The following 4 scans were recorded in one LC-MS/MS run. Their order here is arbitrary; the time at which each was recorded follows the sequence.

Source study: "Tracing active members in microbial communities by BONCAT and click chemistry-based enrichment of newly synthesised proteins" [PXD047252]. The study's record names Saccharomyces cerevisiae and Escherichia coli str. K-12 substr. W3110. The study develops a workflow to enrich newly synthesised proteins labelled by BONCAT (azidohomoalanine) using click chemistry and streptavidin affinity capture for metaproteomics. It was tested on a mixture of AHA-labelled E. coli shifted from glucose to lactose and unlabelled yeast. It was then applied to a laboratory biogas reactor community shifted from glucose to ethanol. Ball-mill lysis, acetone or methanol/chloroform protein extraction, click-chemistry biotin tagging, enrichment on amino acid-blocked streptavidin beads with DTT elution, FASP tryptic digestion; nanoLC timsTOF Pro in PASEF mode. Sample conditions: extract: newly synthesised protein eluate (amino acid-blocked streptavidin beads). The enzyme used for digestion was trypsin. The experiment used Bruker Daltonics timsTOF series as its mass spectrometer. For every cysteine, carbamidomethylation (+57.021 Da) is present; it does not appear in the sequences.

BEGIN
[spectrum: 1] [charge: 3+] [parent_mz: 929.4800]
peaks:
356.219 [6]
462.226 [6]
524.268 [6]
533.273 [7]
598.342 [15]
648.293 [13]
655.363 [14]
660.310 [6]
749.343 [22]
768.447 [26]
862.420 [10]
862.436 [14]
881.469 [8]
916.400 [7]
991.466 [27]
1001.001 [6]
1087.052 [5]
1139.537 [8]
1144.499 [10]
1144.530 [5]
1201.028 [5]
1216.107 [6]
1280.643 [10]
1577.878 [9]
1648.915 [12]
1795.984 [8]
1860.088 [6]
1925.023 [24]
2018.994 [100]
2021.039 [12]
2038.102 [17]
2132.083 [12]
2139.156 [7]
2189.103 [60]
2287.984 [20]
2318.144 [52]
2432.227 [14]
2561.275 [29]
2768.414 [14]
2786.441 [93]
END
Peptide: ILEIEGLPDLKVEQAFELTDASAER, 0.99
Ions assigned:
m/z 2018.994: y18
m/z 2786.441: parent
m/z 2189.103: y20
m/z 2318.144: y21
m/z 991.466: y9
m/z 768.447: b7
m/z 1925.023: b17
m/z 749.343: y7
m/z 2038.102: b18
m/z 598.342: b5
m/z 655.363: b6
m/z 648.293: y6
m/z 2132.083: y19
m/z 1648.915: b15
m/z 862.420: y8
m/z 1280.643: y23++
m/z 1577.878: b14
m/z 1795.984: b16
m/z 533.273: y5
m/z 2139.156: b19
m/z 660.310: y12-H2O++
m/z 1001.001: y18-H2O++
m/z 462.226: y4
m/z 356.219: b3
m/z 1216.107: y22++
RT (min): 48.5

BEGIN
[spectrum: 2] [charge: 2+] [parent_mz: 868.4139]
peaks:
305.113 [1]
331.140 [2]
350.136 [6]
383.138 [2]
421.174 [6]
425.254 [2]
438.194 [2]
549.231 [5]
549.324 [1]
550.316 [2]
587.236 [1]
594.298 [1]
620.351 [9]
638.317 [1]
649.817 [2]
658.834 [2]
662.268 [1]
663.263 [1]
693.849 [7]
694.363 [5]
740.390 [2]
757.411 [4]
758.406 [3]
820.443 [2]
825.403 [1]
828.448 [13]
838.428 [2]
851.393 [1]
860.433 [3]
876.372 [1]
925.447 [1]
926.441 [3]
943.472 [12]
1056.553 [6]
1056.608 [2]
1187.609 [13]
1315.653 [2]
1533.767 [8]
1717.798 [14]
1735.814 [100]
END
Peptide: SDFAQMLDAHANFLR, 0.99
Ions assigned:
m/z 1735.814: parent
m/z 828.448: y7
m/z 1187.609: y10
m/z 943.472: y8
m/z 620.351: y5
m/z 1533.767: y13
m/z 693.849: y12++
m/z 350.136: b3
m/z 1056.553: y9
m/z 421.174: b4
m/z 549.231: b5
m/z 757.411: y6
m/z 926.441: y8-NH3
m/z 1315.653: y11
m/z 649.817: y11-NH3++
m/z 740.390: y6-NH3
m/z 549.324: y4
m/z 925.447: y8-H2O
m/z 594.298: y10++
m/z 662.268: b6-H2O
RT (min): 39.0

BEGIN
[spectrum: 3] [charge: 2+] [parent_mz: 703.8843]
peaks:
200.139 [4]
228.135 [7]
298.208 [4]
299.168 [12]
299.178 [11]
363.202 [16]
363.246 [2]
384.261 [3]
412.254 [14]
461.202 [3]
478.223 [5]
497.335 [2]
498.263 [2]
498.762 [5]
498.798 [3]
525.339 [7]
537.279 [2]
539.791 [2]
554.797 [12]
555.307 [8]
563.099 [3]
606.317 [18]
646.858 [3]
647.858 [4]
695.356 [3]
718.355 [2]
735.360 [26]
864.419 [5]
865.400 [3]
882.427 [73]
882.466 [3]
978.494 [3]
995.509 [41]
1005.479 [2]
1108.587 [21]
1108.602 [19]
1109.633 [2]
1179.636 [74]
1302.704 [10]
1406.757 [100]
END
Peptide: NIALIFEKDSTR, 0.99
Ions assigned:
m/z 1406.757: parent
m/z 1179.636: y10
m/z 882.427: y7
m/z 995.509: y8
m/z 735.360: y6
m/z 1108.602: y9
m/z 606.317: y5
m/z 363.202: y3
m/z 412.254: b4
m/z 299.168: b3
m/z 554.797: y9++
m/z 525.339: b5
m/z 228.135: b2
m/z 478.223: y4
m/z 864.419: y7-H2O
m/z 200.139: a2
m/z 646.858: y11++
m/z 865.400: y7-NH3
m/z 978.494: y8-NH3
m/z 384.261: a4
m/z 461.202: y4-NH3
m/z 498.263: y8++
RT (min): 29.5

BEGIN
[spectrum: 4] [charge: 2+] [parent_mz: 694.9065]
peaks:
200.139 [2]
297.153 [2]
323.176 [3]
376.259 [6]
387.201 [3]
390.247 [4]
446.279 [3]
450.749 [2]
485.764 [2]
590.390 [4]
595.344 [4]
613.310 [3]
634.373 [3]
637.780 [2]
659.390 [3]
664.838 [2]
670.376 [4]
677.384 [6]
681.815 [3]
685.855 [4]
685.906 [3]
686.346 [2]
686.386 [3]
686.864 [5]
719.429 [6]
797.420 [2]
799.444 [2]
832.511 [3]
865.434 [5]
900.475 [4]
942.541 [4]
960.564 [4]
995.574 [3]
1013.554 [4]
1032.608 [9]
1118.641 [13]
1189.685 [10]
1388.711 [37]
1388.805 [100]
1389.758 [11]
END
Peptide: AKASAQLETIKTK, 0.99
Ions assigned:
m/z 1388.805: parent
m/z 1118.641: y10
m/z 1189.685: y11
m/z 376.259: y3
m/z 719.429: y6
m/z 590.390: y5
m/z 1013.554: b10
m/z 670.376: b7
m/z 900.475: b9
m/z 595.344: y11++
m/z 960.564: y8
m/z 832.511: y7
m/z 685.906: parent-H2O++
m/z 659.390: y12++
m/z 686.386: parent-NH3++
m/z 799.444: b8
m/z 200.139: b2
m/z 450.749: b9++
RT (min): 15.7